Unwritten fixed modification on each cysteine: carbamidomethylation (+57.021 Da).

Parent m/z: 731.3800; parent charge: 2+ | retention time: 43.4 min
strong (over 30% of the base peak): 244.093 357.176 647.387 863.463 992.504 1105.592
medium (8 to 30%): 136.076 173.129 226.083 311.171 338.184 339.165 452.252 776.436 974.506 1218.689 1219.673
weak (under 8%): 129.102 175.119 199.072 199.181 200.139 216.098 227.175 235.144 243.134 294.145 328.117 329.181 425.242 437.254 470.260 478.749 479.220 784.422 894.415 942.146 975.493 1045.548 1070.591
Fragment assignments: 175.119 [y1], 338.184 [y2], 437.254 [y3], 647.387 [y5], 776.436 [y6], 863.463 [y7], 992.504 [y8], 1105.592 [y9], 1218.689 [y10], 244.093 [b2], 357.176 [b3], 470.260 [b4], 974.506 [y8-H2O], 226.083 [b2-H2O], 339.165 [b3-H2O], 452.252 [b4-H2O], 894.415 [b8-H2O], 216.098 [a2], 329.181 [a3], 199.181 [int(IL-CO)], 227.175 [int(IL)], 243.134 [int(LE)], 136.076 [immonium Y]
Call: ENILESEPIVYR
P(correct): 0.99
Next best: -
PTMs: none; Chemical formula: C65H104N16O22; Mass error: -3.9 ppm; Backbone bonds with an ion: 9 of 11; From protein: Enhancer of mRNA-decapping protein 3 (EDC3, Q96F86); Organism: Homo sapiens; Stretches of unproven order: E1-N2, P8-I9

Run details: organism=Homo sapiens. Fragmentation technique: HCD.